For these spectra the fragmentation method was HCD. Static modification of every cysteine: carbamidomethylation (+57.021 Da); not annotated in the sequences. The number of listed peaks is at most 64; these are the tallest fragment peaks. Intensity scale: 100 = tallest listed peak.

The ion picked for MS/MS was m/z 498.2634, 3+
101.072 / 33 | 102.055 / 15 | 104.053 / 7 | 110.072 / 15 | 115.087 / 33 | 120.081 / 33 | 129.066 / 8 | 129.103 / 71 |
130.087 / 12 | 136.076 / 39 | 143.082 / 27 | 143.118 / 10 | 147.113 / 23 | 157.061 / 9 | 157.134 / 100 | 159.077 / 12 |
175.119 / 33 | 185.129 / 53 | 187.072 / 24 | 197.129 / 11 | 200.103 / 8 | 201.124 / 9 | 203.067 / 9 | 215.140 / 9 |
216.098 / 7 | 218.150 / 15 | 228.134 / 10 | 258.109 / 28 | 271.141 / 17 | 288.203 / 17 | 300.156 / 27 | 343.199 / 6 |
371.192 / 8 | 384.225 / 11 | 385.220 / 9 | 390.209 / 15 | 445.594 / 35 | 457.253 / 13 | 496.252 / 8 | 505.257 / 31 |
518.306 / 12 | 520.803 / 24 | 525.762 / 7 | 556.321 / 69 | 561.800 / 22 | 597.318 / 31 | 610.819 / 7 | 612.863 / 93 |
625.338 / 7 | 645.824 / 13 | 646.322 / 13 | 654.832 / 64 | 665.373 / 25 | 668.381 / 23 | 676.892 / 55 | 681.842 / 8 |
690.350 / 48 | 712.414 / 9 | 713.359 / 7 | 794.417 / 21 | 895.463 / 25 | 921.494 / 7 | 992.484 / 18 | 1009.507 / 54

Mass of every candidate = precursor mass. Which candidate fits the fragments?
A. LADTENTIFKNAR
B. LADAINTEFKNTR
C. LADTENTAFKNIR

B, peptide LADAINTEFKNTR. Number of matched b and y ions: 6 for A, 15 for B and 7 for C.

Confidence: 99%
Ions assigned: y1 at 175.119, y3 at 390.209, y4 at 518.306, y5 at 665.373, y6 at 794.417, y7 at 895.463, y8 at 1009.507, y8 2+ at 505.257, y9 2+ at 561.800, y10 2+ at 597.318, y11 2+ at 654.832, y12 2+ at 690.350, b2 at 185.129, b3 at 300.156, b4 at 371.192, y8-NH3 at 992.484, y8-H2O 2+ at 496.252, y11-H2O 2+ at 645.824, y11-NH3 2+ at 646.322, y12-NH3 2+ at 681.842, a2 at 157.134, a4 at 343.199, int. AD-CO at 159.077, int. AD at 187.072, int. NT at 216.098, int. IN at 228.134, int. ADA at 258.109, immonium E at 102.055, immonium F at 120.081